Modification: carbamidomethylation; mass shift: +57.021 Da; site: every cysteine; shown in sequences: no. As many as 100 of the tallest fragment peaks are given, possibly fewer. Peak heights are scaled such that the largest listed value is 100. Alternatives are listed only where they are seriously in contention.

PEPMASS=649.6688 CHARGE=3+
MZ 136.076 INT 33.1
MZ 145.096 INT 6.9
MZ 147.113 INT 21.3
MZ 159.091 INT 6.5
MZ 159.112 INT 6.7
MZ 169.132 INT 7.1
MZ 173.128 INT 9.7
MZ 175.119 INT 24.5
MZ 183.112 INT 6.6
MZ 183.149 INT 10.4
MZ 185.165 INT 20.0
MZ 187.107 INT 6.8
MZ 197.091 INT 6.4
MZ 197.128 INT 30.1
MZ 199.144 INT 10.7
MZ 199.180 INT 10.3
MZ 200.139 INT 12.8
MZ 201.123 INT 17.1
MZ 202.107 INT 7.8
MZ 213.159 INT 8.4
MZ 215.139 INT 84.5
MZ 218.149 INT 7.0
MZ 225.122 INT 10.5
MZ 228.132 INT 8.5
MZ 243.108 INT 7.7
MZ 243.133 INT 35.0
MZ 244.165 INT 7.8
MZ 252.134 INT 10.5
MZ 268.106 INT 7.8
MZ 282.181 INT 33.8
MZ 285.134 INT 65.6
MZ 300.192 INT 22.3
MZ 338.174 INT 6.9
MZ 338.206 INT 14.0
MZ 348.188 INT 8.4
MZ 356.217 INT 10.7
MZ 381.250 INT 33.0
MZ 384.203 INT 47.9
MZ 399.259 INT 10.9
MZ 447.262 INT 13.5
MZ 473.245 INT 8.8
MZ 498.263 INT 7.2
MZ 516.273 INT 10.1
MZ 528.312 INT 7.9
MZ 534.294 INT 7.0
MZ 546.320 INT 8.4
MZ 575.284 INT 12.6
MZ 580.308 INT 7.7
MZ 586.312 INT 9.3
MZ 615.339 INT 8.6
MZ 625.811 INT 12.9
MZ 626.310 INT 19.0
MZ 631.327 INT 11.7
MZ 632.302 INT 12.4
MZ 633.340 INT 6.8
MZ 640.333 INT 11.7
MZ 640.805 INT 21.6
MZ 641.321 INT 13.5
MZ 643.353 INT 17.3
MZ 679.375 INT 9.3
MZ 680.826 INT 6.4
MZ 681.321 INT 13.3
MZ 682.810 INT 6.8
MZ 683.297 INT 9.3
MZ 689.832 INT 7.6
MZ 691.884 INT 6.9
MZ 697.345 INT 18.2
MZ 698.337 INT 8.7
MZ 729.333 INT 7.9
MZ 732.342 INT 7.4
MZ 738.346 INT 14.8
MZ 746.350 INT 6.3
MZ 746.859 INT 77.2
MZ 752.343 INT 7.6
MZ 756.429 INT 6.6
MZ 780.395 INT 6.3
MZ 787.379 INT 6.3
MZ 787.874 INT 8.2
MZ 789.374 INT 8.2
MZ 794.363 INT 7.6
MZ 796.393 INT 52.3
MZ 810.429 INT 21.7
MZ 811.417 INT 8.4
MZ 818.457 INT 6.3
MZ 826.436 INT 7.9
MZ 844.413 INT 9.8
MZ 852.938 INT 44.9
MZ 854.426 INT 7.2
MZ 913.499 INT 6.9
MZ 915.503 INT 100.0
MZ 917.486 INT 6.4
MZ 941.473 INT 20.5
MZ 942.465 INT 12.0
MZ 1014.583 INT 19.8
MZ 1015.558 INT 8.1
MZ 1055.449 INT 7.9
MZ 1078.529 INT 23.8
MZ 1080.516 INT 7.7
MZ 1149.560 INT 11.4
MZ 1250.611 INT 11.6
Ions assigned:
- y1+ +K, 147.113
- y4+ +CYR, 626.310
- y5+ +A, 697.345
- y6+ +L, 810.429
- y7+ +M, 941.473
- y8+ +H, 1078.529
- y9+ +A, 1149.560
- y9++, 575.284
- y10+ +T, 1250.611
- y10++, 625.811
- y11++ +Q, 689.832
- y12++ +N, 746.859
- y13++ +V, 796.393
- y14++ +L, 852.938
- b2+ +EI, 243.133
- b3+ +L, 356.217
- y11-H2O++, 680.826
- y11-NH3++, 681.321
- y12-NH3++, 738.346
- y13-H2O++, 787.379
- y13-NH3++, 787.874
- y14-NH3++, 844.413
- b2-H2O+, 225.122
- b3-H2O+, 338.206
- b6-H2O+, 679.375
- a2+, 215.139
- immonium Y, 136.076
What it could be:
#1 EILVNQTAHMLACYRK	99%
Elemental formula: C84H139N25O24S2 | Precursor mass error: -1.1 ppm | Matched intensity: 39% | Organism: Mus musculus | Observed mass: 1945.985 Da | Stretches of unproven order: E1-I2, C13-R15

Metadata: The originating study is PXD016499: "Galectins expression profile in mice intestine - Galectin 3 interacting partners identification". Source species: Mus musculus. Experimental condition: strain: C57BL/6; material: jejunum enterocytes. Digest: trypsin. Frag. method: HCD.